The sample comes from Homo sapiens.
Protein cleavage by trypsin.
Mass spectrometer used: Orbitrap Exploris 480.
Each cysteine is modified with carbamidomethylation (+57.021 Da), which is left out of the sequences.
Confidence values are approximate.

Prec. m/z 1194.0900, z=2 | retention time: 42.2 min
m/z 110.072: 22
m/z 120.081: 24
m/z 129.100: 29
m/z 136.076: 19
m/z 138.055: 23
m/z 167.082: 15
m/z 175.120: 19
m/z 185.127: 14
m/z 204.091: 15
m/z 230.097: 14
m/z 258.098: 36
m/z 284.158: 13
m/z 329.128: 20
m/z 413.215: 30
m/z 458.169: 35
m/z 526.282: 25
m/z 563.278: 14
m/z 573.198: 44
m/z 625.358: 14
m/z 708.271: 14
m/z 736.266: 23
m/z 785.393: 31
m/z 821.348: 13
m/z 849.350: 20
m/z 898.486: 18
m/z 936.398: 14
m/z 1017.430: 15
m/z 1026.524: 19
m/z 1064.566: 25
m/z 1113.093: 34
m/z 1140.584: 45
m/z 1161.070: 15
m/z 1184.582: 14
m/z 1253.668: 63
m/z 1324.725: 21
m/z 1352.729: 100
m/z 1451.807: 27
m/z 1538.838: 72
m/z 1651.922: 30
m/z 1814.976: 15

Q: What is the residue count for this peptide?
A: 20 residues.

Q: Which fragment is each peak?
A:
ion	m/z
y11	1352.729
y13	1538.838
y10	1253.668
y9	1140.584
b5	573.198
b4	458.169
y6	785.393
y14	1651.922
y3	413.215
y12	1451.807
b6	736.266
imm(H)	110.072
b3	329.128
b7	849.350
imm(Y)	136.076
y8	1026.524
y7	898.486
b9-18	1017.430
y15	1814.976
a6	708.271
a2	230.097
y5	625.358
a7	821.348

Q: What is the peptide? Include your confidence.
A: PCAEDYLSVVLNQLCVLHEK (0.99)

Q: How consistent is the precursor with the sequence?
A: Theoretical m/z = 1194.0903, thus error = -0.3 ppm.

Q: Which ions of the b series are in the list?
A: b3, b4, b5, b6 and b7.

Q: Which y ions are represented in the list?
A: y3, y5, y6, y7, y8, y9, y10, y11, y12, y13, y14 and y15.

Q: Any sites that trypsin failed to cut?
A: None were missed.